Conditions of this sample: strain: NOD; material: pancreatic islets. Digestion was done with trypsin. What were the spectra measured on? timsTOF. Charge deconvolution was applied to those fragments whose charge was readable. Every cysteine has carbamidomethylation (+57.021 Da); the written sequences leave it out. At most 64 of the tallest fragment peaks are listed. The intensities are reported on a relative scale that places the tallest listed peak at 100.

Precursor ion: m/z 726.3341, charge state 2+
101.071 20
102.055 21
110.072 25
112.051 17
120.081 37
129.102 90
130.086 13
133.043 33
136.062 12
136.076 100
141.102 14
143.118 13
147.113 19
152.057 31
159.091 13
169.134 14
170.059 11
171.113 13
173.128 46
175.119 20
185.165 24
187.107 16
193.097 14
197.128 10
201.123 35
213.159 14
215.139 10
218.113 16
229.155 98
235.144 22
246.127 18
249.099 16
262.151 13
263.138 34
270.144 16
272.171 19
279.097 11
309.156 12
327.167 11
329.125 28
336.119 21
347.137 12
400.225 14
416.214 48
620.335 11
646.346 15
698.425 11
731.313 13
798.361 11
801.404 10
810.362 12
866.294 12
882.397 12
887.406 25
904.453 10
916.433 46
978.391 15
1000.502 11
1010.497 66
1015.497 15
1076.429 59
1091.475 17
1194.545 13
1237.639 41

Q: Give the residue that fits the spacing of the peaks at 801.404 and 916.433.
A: That is a gap of 115.029, so it matches aspartate (D) (residue mass 115.027).

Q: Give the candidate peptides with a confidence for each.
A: YDSAVDCLQQPR (0.99)

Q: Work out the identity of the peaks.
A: {"y1 +R": 175.119, "y2 +P": 272.171, "y3 +Q": 400.225, "y6 +CLQ": 801.404, "y7 +D": 916.433, "y8 +V": 1015.497, "b2 +YD": 279.097, "imm(Q)": 101.071, "imm(C(cam))": 133.043, "imm(Y)": 136.076}